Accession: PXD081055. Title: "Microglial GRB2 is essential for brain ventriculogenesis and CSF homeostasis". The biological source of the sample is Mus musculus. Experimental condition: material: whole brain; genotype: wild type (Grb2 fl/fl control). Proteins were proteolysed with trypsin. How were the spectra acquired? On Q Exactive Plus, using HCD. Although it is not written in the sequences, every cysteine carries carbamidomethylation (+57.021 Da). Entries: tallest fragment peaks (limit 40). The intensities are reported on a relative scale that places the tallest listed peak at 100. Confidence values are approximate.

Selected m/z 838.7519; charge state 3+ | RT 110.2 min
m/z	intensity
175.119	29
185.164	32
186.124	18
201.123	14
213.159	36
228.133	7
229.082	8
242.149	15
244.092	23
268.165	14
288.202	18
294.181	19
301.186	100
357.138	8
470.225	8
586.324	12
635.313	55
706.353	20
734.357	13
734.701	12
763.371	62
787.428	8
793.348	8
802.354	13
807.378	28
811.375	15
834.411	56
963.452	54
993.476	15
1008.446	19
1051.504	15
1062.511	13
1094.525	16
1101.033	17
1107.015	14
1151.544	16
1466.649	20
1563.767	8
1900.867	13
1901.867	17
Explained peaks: y1 +R (175.119), y5 (635.313), y6 +A (706.353), y7 +G (763.371), y8 +A (834.411), y9 +E (963.452), y10 +V (1062.511), y14 (1466.649), y15++ +H (802.354), y15-H2O++ (793.348), b3-H2O (268.165)
Candidates, best first:
  ATLQEVVGLHSDMAVEAGAPYAER (0.90)
Share of listed intensity explained: 39%
Bond coverage: 9 of 23
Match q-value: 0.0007
Source protein: Immunoglobulin superfamily member 8 (Igsf8, A0A0R4J117)
Protein's organism: Mus musculus
Neutral mass: 2513.234 Da
Order taken from the database: A1-L9, S11-A14, P20-E23